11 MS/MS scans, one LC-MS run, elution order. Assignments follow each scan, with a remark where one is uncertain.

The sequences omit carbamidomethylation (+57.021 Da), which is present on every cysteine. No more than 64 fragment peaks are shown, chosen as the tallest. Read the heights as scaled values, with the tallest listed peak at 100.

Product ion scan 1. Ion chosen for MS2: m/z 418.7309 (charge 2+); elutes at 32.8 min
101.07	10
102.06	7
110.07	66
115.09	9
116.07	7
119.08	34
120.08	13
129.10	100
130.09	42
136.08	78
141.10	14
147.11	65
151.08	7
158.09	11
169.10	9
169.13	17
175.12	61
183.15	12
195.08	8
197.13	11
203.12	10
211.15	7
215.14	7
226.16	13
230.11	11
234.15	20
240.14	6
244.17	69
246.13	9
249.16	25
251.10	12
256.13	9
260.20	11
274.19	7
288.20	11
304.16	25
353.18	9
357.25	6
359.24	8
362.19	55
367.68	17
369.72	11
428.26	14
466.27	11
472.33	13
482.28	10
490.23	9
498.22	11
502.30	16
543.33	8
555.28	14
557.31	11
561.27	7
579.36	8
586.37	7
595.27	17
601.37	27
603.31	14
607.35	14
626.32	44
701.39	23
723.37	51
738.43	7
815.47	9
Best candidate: LPAAIDSK + a sodium ion in place of a proton (+21.982 Da) (site open)
Estimated confidence: 90%
Matched peaks:
101.07	10	?
102.06	7	?
110.07	66	?
115.09	9	?
116.07	7	?
119.08	34	?
120.08	13	?
129.10	100	y1-H2O+
130.09	42	y1-NH3+
136.08	78	?
141.10	14	?
147.11	65	y1+
151.08	7	?
158.09	11	?
169.10	9	?
169.13	17	?
175.12	61	?
183.15	12	a2+
195.08	8	?
197.13	11	?
203.12	10	?
211.15	7	b2+
215.14	7	?
226.16	13	?
230.11	11	?
234.15	20	y2+
240.14	6	int. PAA
244.17	69	?
246.13	9	?
249.16	25	?
251.10	12	?
256.13	9	?
260.20	11	?
274.19	7	?
288.20	11	?
304.16	25	?
353.18	9	y7-H2O++
357.25	6	?
359.24	8	?
362.19	55	y7++
367.68	17	?
369.72	11	?
428.26	14	?
466.27	11	?
472.33	13	?
482.28	10	?
490.23	9	int. PAAID[+21.9819]
498.22	11	?
502.30	16	?
543.33	8	?
555.28	14	y5+
557.31	11	?
561.27	7	?
579.36	8	?
586.37	7	?
595.27	17	?
601.37	27	?
603.31	14	b6+
607.35	14	?
626.32	44	y6+
701.39	23	?
723.37	51	y7+
738.43	7	?
815.47	9	?

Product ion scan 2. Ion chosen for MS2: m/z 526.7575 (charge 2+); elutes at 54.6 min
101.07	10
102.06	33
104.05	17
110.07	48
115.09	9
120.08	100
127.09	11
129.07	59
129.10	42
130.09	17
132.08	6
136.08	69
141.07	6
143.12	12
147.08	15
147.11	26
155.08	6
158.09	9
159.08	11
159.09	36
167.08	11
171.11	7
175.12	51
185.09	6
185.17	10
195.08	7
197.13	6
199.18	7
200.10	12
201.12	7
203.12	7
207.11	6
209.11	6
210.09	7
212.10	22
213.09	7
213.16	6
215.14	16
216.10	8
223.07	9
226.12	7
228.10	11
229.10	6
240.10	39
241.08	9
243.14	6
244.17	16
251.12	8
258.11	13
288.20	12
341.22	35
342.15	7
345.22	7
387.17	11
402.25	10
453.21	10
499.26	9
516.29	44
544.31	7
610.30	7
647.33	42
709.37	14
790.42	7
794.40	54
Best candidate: EQFMNNLR picked at isotope +1
Estimated confidence: 99%
Matched peaks:
101.07	10	immonium Q
102.06	33	a1+
104.05	17	immonium M
110.07	48	?
115.09	9	?
120.08	100	immonium F
127.09	11	?
129.07	59	?
129.10	42	?
130.09	17	?
132.08	6	?
136.08	69	?
141.07	6	?
143.12	12	?
147.08	15	?
147.11	26	?
155.08	6	?
158.09	9	y1-NH3+
159.08	11	?
159.09	36	?
167.08	11	?
171.11	7	?
175.12	51	y1+
185.09	6	?
185.17	10	?
195.08	7	?
197.13	6	?
199.18	7	?
200.10	12	?
201.12	7	?
203.12	7	?
207.11	6	?
209.11	6	?
210.09	7	?
212.10	22	?
213.09	7	?
213.16	6	?
215.14	16	?
216.10	8	?
223.07	9	?
226.12	7	?
228.10	11	?
229.10	6	int. NN
240.10	39	b2-H2O+
241.08	9	b2-NH3+
243.14	6	?
244.17	16	?
251.12	8	?
258.11	13	b2+
288.20	12	y2+
341.22	35	?
342.15	7	?
345.22	7	?
387.17	11	b3-H2O+
402.25	10	y3+
453.21	10	?
499.26	9	y4-NH3+
516.29	44	y4+
544.31	7	?
610.30	7	?
647.33	42	y5+
709.37	14	?
790.42	7	?
794.40	54	y6+

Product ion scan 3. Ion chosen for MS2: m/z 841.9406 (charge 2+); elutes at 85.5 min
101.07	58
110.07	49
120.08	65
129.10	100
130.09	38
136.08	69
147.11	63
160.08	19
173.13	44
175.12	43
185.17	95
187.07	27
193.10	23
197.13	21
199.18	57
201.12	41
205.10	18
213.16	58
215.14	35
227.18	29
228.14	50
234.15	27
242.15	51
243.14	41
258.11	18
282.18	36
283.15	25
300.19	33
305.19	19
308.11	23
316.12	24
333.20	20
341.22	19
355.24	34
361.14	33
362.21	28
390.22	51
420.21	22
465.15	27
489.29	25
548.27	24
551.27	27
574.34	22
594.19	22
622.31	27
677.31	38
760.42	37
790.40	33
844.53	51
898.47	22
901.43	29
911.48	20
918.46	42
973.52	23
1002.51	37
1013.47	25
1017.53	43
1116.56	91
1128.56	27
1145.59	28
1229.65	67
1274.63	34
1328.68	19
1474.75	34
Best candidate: ILQNSIDYLATTDSK picked at isotope +1
Estimated confidence: 98%
Matched peaks:
101.07	58	immonium Q
110.07	49	?
120.08	65	?
129.10	100	y1-H2O+
130.09	38	y1-NH3+
136.08	69	immonium Y
147.11	63	y1+
160.08	19	?
173.13	44	?
175.12	43	?
185.17	95	?
187.07	27	?
193.10	23	?
197.13	21	?
199.18	57	a2+
201.12	41	?
205.10	18	?
213.16	58	?
215.14	35	?
227.18	29	b2+
228.14	50	?
234.15	27	y2+
242.15	51	?
243.14	41	?
258.11	18	?
282.18	36	?
283.15	25	?
300.19	33	?
305.19	19	?
308.11	23	?
316.12	24	?
333.20	20	?
341.22	19	?
355.24	34	b3+
361.14	33	?
362.21	28	?
390.22	51	?
420.21	22	?
465.15	27	?
489.29	25	?
548.27	24	?
551.27	27	y5+
574.34	22	?
594.19	22	?
622.31	27	y6+
677.31	38	?
760.42	37	?
790.40	33	?
844.53	51	?
898.47	22	y8+
901.43	29	?
911.48	20	?
918.46	42	?
973.52	23	?
1002.51	37	?
1013.47	25	y9+
1017.53	43	?
1116.56	91	?
1128.56	27	?
1145.59	28	?
1229.65	67	?
1274.63	34	?
1328.68	19	?
1474.75	34	?

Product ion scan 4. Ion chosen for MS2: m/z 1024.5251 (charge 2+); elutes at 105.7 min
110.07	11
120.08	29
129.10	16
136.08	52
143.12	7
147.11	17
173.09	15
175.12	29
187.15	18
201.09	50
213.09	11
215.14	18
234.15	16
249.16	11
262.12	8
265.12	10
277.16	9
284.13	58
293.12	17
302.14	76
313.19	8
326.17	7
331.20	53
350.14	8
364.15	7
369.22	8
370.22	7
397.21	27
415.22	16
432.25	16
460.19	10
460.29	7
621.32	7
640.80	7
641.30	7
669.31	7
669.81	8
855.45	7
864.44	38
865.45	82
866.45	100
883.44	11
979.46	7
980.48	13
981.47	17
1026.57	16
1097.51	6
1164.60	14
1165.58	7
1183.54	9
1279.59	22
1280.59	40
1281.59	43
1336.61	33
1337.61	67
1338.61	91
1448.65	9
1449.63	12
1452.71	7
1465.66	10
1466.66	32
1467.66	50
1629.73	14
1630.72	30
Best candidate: GLFNVTNHPMEVIYTPSK picked at isotope +1
Estimated confidence: 85%
Matched peaks:
110.07	11	immonium H
120.08	29	immonium F
129.10	16	y1-H2O+
136.08	52	immonium Y
143.12	7	a2+
147.11	17	y1+
173.09	15	?
175.12	29	?
187.15	18	?
201.09	50	?
213.09	11	?
215.14	18	?
234.15	16	y2+
249.16	11	?
262.12	8	?
265.12	10	?
277.16	9	?
284.13	58	?
293.12	17	?
302.14	76	?
313.19	8	y3-H2O+
326.17	7	?
331.20	53	y3+
350.14	8	?
364.15	7	?
369.22	8	?
370.22	7	?
397.21	27	?
415.22	16	y4-NH3+
432.25	16	y4+
460.19	10	?
460.29	7	?
621.32	7	?
640.80	7	?
641.30	7	?
669.31	7	?
669.81	8	?
855.45	7	a8+
864.44	38	?
865.45	82	y15++
866.45	100	?
883.44	11	b8+
979.46	7	?
980.48	13	?
981.47	17	?
1026.57	16	?
1097.51	6	?
1164.60	14	y10+
1165.58	7	?
1183.54	9	?
1279.59	22	?
1280.59	40	?
1281.59	43	?
1336.61	33	?
1337.61	67	?
1338.61	91	?
1448.65	9	?
1449.63	12	?
1452.71	7	?
1465.66	10	?
1466.66	32	?
1467.66	50	?
1629.73	14	?
1630.72	30	?

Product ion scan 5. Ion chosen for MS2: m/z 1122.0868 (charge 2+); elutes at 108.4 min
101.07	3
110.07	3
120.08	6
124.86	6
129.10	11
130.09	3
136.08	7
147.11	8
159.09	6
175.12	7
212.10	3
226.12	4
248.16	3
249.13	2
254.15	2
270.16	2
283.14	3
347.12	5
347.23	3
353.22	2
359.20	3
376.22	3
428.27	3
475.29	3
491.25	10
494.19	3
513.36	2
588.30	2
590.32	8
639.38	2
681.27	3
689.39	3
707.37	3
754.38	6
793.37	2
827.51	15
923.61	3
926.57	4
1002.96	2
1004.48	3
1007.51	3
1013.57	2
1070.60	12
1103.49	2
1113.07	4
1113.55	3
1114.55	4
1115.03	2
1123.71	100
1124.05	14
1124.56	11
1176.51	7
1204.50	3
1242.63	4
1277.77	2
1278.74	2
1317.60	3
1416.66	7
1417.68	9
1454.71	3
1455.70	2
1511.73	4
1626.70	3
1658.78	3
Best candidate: TEGEYSGIEHTIVPGVVQSIK
Estimated confidence: 85%
Matched peaks:
101.07	3	immonium Q
110.07	3	immonium H
120.08	6	?
124.86	6	?
129.10	11	y1-H2O+
130.09	3	y1-NH3+
136.08	7	immonium Y
147.11	8	y1+
159.09	6	?
175.12	7	?
212.10	3	?
226.12	4	?
248.16	3	?
249.13	2	?
254.15	2	?
270.16	2	?
283.14	3	?
347.12	5	?
347.23	3	y3+
353.22	2	?
359.20	3	?
376.22	3	?
428.27	3	?
475.29	3	y4+
491.25	10	?
494.19	3	?
513.36	2	?
588.30	2	?
590.32	8	?
639.38	2	y12++
681.27	3	?
689.39	3	?
707.37	3	?
754.38	6	?
793.37	2	?
827.51	15	y8+
923.61	3	?
926.57	4	y9+
1002.96	2	?
1004.48	3	?
1007.51	3	?
1013.57	2	?
1070.60	12	?
1103.49	2	?
1113.07	4	precursor-H2O++
1113.55	3	precursor-NH3++
1114.55	4	?
1115.03	2	?
1123.71	100	?
1124.05	14	?
1124.56	11	?
1176.51	7	?
1204.50	3	b11+
1242.63	4	?
1277.77	2	y12+
1278.74	2	?
1317.60	3	b12+
1416.66	7	b13+
1417.68	9	?
1454.71	3	?
1455.70	2	?
1511.73	4	?
1626.70	3	?
1658.78	3	?

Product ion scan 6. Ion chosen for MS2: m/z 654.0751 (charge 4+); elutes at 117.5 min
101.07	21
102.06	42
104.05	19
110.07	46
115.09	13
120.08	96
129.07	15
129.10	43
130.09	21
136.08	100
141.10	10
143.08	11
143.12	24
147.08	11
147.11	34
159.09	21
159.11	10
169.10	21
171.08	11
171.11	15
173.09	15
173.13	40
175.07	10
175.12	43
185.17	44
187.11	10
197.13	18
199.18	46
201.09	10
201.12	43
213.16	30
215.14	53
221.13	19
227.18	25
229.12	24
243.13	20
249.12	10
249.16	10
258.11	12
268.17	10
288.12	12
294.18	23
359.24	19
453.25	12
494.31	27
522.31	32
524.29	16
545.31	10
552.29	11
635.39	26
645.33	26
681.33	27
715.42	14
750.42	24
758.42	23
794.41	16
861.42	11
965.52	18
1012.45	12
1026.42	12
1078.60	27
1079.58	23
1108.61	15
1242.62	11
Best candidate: SSTADLESVITQHTNNYDLYIAR picked at isotope +2
Estimated confidence: 85%
Matched peaks:
101.07	21	immonium Q
102.06	42	immonium E
104.05	19	?
110.07	46	immonium H
115.09	13	?
120.08	96	?
129.07	15	?
129.10	43	?
130.09	21	?
136.08	100	immonium Y
141.10	10	?
143.08	11	?
143.12	24	?
147.08	11	a2+
147.11	34	?
159.09	21	?
159.11	10	?
169.10	21	?
171.08	11	?
171.11	15	?
173.09	15	?
173.13	40	?
175.07	10	b2+
175.12	43	y1+
185.17	44	?
187.11	10	?
197.13	18	?
199.18	46	?
201.09	10	?
201.12	43	?
213.16	30	?
215.14	53	?
221.13	19	?
227.18	25	?
229.12	24	?
243.13	20	?
249.12	10	?
249.16	10	?
258.11	12	b3-H2O+
268.17	10	?
288.12	12	int. TAD
294.18	23	?
359.24	19	y3+
453.25	12	?
494.31	27	?
522.31	32	y4+
524.29	16	?
545.31	10	?
552.29	11	?
635.39	26	y5+
645.33	26	?
681.33	27	?
715.42	14	?
750.42	24	y6+
758.42	23	?
794.41	16	?
861.42	11	?
965.52	18	?
1012.45	12	?
1026.42	12	?
1078.60	27	?
1079.58	23	?
1108.61	15	?
1242.62	11	y10+

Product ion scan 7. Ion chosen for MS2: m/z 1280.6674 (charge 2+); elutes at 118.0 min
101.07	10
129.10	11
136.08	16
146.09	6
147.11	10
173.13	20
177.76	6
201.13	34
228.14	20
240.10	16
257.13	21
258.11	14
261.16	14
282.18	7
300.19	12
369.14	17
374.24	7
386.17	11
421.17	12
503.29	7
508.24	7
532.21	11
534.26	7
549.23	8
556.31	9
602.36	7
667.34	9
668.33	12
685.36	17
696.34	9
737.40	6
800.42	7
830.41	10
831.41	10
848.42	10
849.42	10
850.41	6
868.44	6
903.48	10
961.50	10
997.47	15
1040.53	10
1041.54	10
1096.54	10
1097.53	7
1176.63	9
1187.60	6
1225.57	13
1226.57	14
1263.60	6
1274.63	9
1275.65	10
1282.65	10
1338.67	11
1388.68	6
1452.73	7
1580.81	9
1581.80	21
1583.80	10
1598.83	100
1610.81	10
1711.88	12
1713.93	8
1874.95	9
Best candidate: SLVQQEYIPLNSFHTAEVELNK picked at isotope +1
Estimated confidence: 99%
Matched peaks:
101.07	10	immonium Q
129.10	11	y1-H2O+
136.08	16	immonium Y
146.09	6	?
147.11	10	y1+
173.13	20	a2+
177.76	6	?
201.13	34	b2+
228.14	20	int. VQ
240.10	16	int. QE-H2O
257.13	21	int. QQ
258.11	14	int. QE
261.16	14	y2+
282.18	7	b3-H2O+
300.19	12	b3+
369.14	17	?
374.24	7	y3+
386.17	11	int. QQE
421.17	12	int. QEY
503.29	7	y4+
508.24	7	?
532.21	11	?
534.26	7	int. QEYI
549.23	8	int. QQEY
556.31	9	b5+
602.36	7	y5+
667.34	9	b6-H2O+
668.33	12	b6-NH3+
685.36	17	b6+
696.34	9	?
737.40	6	?
800.42	7	?
830.41	10	b7-H2O+
831.41	10	b7-NH3+
848.42	10	b7+
849.42	10	b7+ 13C
850.41	6	?
868.44	6	?
903.48	10	y8+
961.50	10	b8+
997.47	15	?
1040.53	10	y9+
1041.54	10	b9-NH3+
1096.54	10	?
1097.53	7	?
1176.63	9	?
1187.60	6	y10+
1225.57	13	?
1226.57	14	?
1263.60	6	?
1274.63	9	y11+
1275.65	10	?
1282.65	10	?
1338.67	11	?
1388.68	6	y12+
1452.73	7	?
1580.81	9	y14-H2O+
1581.80	21	y14-NH3+
1583.80	10	?
1598.83	100	y14+
1610.81	10	?
1711.88	12	y15+
1713.93	8	?
1874.95	9	y16+

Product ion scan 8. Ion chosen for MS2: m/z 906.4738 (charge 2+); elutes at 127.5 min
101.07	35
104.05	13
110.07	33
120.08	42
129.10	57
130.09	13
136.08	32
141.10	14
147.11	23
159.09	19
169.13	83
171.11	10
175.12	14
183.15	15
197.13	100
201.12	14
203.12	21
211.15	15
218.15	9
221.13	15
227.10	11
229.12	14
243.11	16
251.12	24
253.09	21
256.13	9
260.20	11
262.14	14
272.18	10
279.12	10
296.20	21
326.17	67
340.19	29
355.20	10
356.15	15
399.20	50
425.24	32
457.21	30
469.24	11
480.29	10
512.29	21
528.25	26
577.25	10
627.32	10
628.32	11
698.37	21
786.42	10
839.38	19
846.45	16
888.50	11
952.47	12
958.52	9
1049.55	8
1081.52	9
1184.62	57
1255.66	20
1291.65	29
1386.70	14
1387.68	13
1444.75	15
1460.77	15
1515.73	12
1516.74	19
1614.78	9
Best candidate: VPVEMAPELFWIHDK picked at isotope +1
Estimated confidence: 99%
Matched peaks:
101.07	35	?
104.05	13	immonium M
110.07	33	immonium H
120.08	42	immonium F
129.10	57	y1-H2O+
130.09	13	y1-NH3+
136.08	32	?
141.10	14	?
147.11	23	y1+
159.09	19	immonium W
169.13	83	a2+
171.11	10	?
175.12	14	?
183.15	15	?
197.13	100	b2+
201.12	14	int. VE-CO
203.12	21	?
211.15	15	?
218.15	9	?
221.13	15	?
227.10	11	int. PE
229.12	14	int. VE
243.11	16	?
251.12	24	?
253.09	21	int. HD
256.13	9	?
260.20	11	?
262.14	14	y2+
272.18	10	?
279.12	10	?
296.20	21	b3+
326.17	67	int. PVE
340.19	29	int. PEL
355.20	10	?
356.15	15	?
399.20	50	y3+
425.24	32	b4+
457.21	30	int. PVEM
469.24	11	?
480.29	10	?
512.29	21	y4+
528.25	26	int. PVEMA
577.25	10	?
627.32	10	b6+
628.32	11	b6+ 13C
698.37	21	y5+
786.42	10	int. PELFWI
839.38	19	?
846.45	16	?
888.50	11	?
952.47	12	?
958.52	9	y7+
1049.55	8	?
1081.52	9	?
1184.62	57	y9+
1255.66	20	y10+
1291.65	29	?
1386.70	14	y11+
1387.68	13	?
1444.75	15	?
1460.77	15	?
1515.73	12	y12+
1516.74	19	y12+ 13C
1614.78	9	?

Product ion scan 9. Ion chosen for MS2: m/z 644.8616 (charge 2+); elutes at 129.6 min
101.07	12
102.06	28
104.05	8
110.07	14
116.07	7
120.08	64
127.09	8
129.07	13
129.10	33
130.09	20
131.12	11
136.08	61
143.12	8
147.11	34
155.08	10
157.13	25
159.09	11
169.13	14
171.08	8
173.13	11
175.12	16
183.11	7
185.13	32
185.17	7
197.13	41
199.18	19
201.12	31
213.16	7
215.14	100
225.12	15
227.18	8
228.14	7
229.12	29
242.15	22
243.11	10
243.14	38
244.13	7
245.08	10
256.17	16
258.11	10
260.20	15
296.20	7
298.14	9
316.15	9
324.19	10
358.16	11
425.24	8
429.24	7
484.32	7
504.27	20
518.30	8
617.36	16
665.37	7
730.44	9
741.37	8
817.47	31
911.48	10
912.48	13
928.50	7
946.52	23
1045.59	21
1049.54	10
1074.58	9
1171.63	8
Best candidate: EIVESLIDEIK picked at isotope +1
Estimated confidence: 99%
Matched peaks:
101.07	12	?
102.06	28	a1+
104.05	8	?
110.07	14	?
116.07	7	?
120.08	64	?
127.09	8	?
129.07	13	?
129.10	33	y1-H2O+
130.09	20	y1-NH3+
131.12	11	?
136.08	61	?
143.12	8	?
147.11	34	y1+
155.08	10	?
157.13	25	?
159.09	11	?
169.13	14	?
171.08	8	?
173.13	11	?
175.12	16	?
183.11	7	?
185.13	32	?
185.17	7	?
197.13	41	?
199.18	19	?
201.12	31	?
213.16	7	?
215.14	100	a2+
225.12	15	b2-H2O+
227.18	8	?
228.14	7	?
229.12	29	?
242.15	22	?
243.11	10	?
243.14	38	b2+
244.13	7	?
245.08	10	?
256.17	16	?
258.11	10	?
260.20	15	y2+
296.20	7	?
298.14	9	int. VES-H2O
316.15	9	int. VES
324.19	10	b3-H2O+
358.16	11	int. IDE
425.24	8	?
429.24	7	int. IVES
484.32	7	?
504.27	20	y4+
518.30	8	?
617.36	16	y5+
665.37	7	?
730.44	9	y6+
741.37	8	?
817.47	31	y7+
911.48	10	?
912.48	13	?
928.50	7	y8-H2O+
946.52	23	y8+
1045.59	21	y9+
1049.54	10	?
1074.58	9	?
1171.63	8	?

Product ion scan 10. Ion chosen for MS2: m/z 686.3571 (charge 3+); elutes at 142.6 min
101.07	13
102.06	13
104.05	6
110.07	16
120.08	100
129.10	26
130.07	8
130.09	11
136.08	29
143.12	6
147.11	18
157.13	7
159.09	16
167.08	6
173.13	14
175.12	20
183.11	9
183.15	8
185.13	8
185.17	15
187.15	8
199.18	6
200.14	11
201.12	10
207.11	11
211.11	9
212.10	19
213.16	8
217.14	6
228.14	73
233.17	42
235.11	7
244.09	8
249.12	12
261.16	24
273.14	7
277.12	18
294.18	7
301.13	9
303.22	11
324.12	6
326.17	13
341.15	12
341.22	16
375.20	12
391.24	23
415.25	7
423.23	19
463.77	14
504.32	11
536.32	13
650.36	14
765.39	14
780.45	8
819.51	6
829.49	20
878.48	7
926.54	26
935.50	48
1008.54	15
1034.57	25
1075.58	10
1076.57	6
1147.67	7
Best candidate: FINWNNPNEPPLDLPFK picked at isotope +2
Estimated confidence: 95%
Matched peaks:
101.07	13	?
102.06	13	immonium E
104.05	6	?
110.07	16	?
120.08	100	immonium F
129.10	26	y1-H2O+
130.07	8	?
130.09	11	y1-NH3+
136.08	29	?
143.12	6	?
147.11	18	y1+
157.13	7	?
159.09	16	immonium W
167.08	6	?
173.13	14	?
175.12	20	?
183.11	9	?
183.15	8	?
185.13	8	?
185.17	15	?
187.15	8	?
199.18	6	?
200.14	11	?
201.12	10	?
207.11	11	?
211.11	9	?
212.10	19	?
213.16	8	?
217.14	6	?
228.14	73	?
233.17	42	a2+
235.11	7	?
244.09	8	?
249.12	12	?
261.16	24	b2+
273.14	7	?
277.12	18	?
294.18	7	y2+
301.13	9	?
303.22	11	?
324.12	6	?
326.17	13	int. PLD
341.15	12	int. PNE
341.22	16	?
375.20	12	b3+
391.24	23	y3+
415.25	7	y7++
423.23	19	int. PPLD
463.77	14	y8++
504.32	11	y4+
536.32	13	int. PPLDL
650.36	14	?
765.39	14	?
780.45	8	?
819.51	6	?
829.49	20	y7+
878.48	7	?
926.54	26	y8+
935.50	48	?
1008.54	15	?
1034.57	25	?
1075.58	10	?
1076.57	6	?
1147.67	7	?

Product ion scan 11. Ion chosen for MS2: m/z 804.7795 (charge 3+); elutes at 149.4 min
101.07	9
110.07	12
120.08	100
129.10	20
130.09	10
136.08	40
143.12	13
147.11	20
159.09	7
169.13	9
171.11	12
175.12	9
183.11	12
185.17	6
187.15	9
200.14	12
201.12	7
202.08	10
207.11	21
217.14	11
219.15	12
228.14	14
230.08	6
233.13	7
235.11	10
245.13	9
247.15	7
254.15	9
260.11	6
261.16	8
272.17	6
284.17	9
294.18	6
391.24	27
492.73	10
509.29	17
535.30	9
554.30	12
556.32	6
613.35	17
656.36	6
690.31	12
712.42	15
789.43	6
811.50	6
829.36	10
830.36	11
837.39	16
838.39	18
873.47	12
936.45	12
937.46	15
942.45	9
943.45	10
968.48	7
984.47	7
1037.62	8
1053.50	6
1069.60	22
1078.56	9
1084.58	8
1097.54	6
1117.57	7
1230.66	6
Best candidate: QVINDINQLGLIPVGVNDDLIK with a sodium ion in place of a proton (+21.982 Da) (unlocalised)
Estimated confidence: 40%
Matched peaks:
101.07	9	a1+
110.07	12	?
120.08	100	?
129.10	20	y1-H2O+
130.09	10	y1-NH3+
136.08	40	?
143.12	13	?
147.11	20	y1+
159.09	7	?
169.13	9	?
171.11	12	?
175.12	9	?
183.11	12	?
185.17	6	?
187.15	9	y3++
200.14	12	a2+
201.12	7	?
202.08	10	?
207.11	21	?
217.14	11	?
219.15	12	?
228.14	14	b2+
230.08	6	?
233.13	7	?
235.11	10	?
245.13	9	?
247.15	7	?
254.15	9	?
260.11	6	?
261.16	8	?
272.17	6	?
284.17	9	?
294.18	6	?
391.24	27	?
492.73	10	?
509.29	17	?
535.30	9	y10++
554.30	12	?
556.32	6	?
613.35	17	?
656.36	6	?
690.31	12	?
712.42	15	?
789.43	6	?
811.50	6	?
829.36	10	?
830.36	11	?
837.39	16	?
838.39	18	?
873.47	12	y8+
936.45	12	?
937.46	15	?
942.45	9	?
943.45	10	?
968.48	7	?
984.47	7	?
1037.62	8	?
1053.50	6	?
1069.60	22	y10+
1078.56	9	?
1084.58	8	y20-NH3++
1097.54	6	?
1117.57	7	b10+
1230.66	6	b11+

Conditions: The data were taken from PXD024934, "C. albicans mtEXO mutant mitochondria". Organism: Candida albicans. Sample conditions: material: isolated mitochondria; extract: FASP trypsin digest. Peptides were produced with trypsin as the protease. Fragmentation was carried out by HCD, with LTQ Orbitrap Elite as the instrument.